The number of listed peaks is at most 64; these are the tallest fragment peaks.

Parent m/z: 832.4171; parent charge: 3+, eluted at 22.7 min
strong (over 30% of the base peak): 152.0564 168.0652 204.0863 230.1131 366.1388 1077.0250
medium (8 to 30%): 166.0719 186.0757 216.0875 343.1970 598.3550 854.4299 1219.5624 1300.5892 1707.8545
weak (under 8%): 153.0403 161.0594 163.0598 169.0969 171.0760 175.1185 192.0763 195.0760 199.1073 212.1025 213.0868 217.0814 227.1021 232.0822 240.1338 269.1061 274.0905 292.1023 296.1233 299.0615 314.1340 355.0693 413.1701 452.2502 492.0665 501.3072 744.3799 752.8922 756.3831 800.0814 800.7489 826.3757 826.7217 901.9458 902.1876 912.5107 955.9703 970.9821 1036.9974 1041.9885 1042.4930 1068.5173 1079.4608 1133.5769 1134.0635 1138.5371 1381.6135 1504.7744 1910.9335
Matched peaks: 501.3072 is y4; 598.3550 is y5 +P; 912.5107 is y8 +GEK; 970.9821 is y19^2; 1077.0250 is y21^2 +PD; 1133.5769 is y22^2 +I; 230.1131 is b2 +TQ; 343.1970 is b3 +I; 1068.5173 is y21-17^2; 212.1025 is b2-18; 213.0868 is b2-17
Proposed peptide: TQIPDTVNGGNSGNLDGEKPPEKK, high
Precursor mass error: -0.2 ppm
Explained intensity: 19%

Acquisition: Enzyme: trypsin. Dissociation method: HCD.